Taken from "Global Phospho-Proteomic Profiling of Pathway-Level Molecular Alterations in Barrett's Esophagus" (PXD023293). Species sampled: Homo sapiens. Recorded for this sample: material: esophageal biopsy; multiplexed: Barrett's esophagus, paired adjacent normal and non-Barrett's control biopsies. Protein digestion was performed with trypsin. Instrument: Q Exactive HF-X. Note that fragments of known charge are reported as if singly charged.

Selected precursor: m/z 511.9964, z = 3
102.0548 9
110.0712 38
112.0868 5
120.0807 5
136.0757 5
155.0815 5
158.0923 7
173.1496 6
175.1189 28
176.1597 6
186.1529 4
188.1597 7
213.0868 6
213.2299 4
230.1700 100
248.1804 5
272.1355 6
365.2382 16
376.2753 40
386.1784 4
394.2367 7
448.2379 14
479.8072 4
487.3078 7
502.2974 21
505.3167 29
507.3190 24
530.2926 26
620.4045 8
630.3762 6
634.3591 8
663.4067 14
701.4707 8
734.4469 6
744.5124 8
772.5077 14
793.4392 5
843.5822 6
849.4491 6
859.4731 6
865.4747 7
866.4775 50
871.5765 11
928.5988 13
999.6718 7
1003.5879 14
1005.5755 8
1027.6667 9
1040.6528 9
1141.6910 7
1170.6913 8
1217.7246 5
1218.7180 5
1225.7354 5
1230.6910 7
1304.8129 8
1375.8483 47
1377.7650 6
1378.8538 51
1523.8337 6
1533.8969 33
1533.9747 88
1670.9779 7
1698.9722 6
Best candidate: [TMT6plex]-NK[TMT6plex]AVGVMK[TMT6plex] 99%
Mods: a TMT 6/10/11-plex tag on the N-terminus, a TMT 6/10/11-plex tag on K2 and a TMT 6/10/11-plex tag on K8; Theoretical neutral mass: 1532.9681 Da; Share of listed intensity explained: 37%; Cleavages seen: 6 of 7; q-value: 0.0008; Protein: Methionine aminopeptidase 1 (METAP1, P53582); Observed mass: 1532.967 Da; Residues the ladder does not order: N1-K2
Fragment matches: {"cleaved tag": 230.1700, "y1+": 376.2753, "y2+": 507.3190, "y4+": 663.4067, "b2+": 701.4707, "a3+": 744.5124, "b3+": 772.5077, "a4+": 843.5822, "b4+": 871.5765, "b5+": 928.5988, "a6+": 999.6718, "b6+": 1027.6667, "b7-NH3+": 1141.6910, "parent+": 1533.9747}